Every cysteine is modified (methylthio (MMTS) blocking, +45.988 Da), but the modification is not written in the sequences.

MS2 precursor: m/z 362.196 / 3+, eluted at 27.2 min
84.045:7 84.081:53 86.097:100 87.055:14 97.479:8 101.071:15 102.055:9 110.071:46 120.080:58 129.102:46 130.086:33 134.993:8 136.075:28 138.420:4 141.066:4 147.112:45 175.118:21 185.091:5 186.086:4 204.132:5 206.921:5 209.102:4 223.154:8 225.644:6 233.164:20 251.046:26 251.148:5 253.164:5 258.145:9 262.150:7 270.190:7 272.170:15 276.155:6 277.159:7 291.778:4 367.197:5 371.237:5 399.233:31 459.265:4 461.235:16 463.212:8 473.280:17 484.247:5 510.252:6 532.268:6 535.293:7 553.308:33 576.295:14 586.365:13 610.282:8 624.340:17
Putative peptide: LREPGANAEK
Estimated confidence: very strong, 99%
Other possibilities: none close
Backbone bonds with an ion: 6 of 9 | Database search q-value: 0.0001 | Order taken from the database: L1-R2, P4-G5, N7-A8
Fragment ions: 147.112 -> y1, 276.155 -> y2, 461.235 -> y4, 532.268 -> y5, 270.190 -> b2, 399.233 -> b3, 553.308 -> b5, 277.159 -> b5++, 624.340 -> b6, 129.102 -> y1-H2O, 130.086 -> y1-NH3, 258.145 -> y2-H2O, 253.164 -> b2-NH3, 535.293 -> b5-H2O, 371.237 -> a3, 84.045 -> E-H2O immonium, 84.081 -> K-NH3 immonium, 86.097 -> L/I immonium, 87.055 -> N immonium, 102.055 -> E immonium

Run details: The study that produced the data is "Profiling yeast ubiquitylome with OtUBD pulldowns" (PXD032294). Sample species: Saccharomyces cerevisiae. The sample: material: whole cell lysate, affinity pulldown eluate; medium: YPD; time: mid-exponential phase. Enzyme used for proteolysis: trypsin. Instrument for these spectra: Q Exactive.